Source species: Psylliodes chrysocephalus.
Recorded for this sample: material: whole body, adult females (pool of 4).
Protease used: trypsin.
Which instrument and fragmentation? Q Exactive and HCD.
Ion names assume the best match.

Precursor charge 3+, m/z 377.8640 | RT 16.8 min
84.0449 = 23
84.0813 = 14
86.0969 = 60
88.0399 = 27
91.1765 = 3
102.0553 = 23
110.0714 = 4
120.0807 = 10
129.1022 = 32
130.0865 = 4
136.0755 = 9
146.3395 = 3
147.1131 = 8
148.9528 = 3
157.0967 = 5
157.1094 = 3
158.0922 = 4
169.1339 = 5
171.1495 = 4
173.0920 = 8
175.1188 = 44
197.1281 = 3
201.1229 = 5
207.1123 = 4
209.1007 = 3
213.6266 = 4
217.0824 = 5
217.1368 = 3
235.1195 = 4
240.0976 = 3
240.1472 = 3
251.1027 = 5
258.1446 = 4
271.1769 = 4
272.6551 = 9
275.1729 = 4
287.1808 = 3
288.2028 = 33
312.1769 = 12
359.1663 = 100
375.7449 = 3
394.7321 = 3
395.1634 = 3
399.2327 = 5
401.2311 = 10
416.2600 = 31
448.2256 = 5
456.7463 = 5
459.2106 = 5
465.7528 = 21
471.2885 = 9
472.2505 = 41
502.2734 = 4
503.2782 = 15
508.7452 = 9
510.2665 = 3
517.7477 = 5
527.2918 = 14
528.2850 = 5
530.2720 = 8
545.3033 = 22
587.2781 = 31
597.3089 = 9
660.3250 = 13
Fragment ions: imm. E-H2O at 84.0449, imm. L/I at 86.0969, imm. D at 88.0399, imm. E at 102.0553, y1-H2O at 157.1094, y1-NH3 at 158.0922, y1 at 175.1188, y2-NH3 at 271.1769, y2 at 288.2028, b3 at 359.1663, y3-NH3 at 399.2327, y3 at 416.2600, b4 at 472.2505, y4-H2O at 527.2918, y4 at 545.3033, b5 at 587.2781, y5 at 660.3250
Match: RSDLDEQLR
Estimated probability: 99%
Modifications: none
Elemental formula: C45H78N16O18
Matched intensity: 61%
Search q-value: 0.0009
Protein: Troponin T (PSYICH_LOCUS3557, A0A9P0CMD6)
Protein positions: 47-55
Organism: Psylliodes chrysocephalus
Measured neutral mass: 1130.570 Da
Stretches of unproven order: R1-D3